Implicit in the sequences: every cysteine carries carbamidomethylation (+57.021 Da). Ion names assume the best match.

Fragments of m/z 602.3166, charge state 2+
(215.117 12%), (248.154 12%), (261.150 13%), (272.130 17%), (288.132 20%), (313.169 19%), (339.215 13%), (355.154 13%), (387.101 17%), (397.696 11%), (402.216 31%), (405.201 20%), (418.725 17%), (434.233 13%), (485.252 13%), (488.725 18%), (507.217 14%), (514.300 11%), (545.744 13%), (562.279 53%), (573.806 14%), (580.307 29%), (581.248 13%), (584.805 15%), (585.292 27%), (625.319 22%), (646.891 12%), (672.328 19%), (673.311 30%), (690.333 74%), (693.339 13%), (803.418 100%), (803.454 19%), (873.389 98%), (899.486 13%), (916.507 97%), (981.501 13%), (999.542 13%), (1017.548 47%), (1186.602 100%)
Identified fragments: none made
Leading candidate: unknown

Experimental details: Enzyme: trypsin. Measured on timsTOF Pro (CID).